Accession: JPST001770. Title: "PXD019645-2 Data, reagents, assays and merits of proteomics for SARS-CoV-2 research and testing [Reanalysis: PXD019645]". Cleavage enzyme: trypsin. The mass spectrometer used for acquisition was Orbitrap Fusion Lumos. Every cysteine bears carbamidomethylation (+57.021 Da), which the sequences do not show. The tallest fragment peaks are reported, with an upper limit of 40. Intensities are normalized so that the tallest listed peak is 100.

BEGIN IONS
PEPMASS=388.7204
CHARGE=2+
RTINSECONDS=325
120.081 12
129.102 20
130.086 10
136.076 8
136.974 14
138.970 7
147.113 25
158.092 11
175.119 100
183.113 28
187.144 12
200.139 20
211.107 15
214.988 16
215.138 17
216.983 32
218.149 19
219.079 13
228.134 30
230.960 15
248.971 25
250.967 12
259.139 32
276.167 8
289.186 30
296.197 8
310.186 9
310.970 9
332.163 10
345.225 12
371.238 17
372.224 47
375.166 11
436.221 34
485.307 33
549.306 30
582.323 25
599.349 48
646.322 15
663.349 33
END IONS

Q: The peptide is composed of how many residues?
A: 7 residues long.

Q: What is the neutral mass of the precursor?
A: 775.426 Da, obtained as 2 × (m/z − 1.00728).

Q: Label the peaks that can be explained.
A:
| m/z | ion |
|---|---|
| 147.113 | y1 |
| 218.149 | y2 |
| 289.186 | y3 |
| 436.221 | y4 |
| 549.306 | y5 |
| 663.349 | y6 |
| 228.134 | b2 |
| 129.102 | y1-H2O |
| 130.086 | y1-NH3 |
| 372.224 | y4-CH4SO |
| 485.307 | y5-CH4SO |
| 599.349 | y6-CH4SO |
| 646.322 | y6-NH3 |
| 211.107 | b2-NH3 |
| 200.139 | a2 |
| 332.163 | internal IM(ox)A |
| 375.166 | internal NIM(ox) |

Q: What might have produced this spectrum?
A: LNIM(ox)AAK
How sure: almost certain

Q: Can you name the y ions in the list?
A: y1, y2, y3, y4, y5 and y6.

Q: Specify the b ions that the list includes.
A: b2.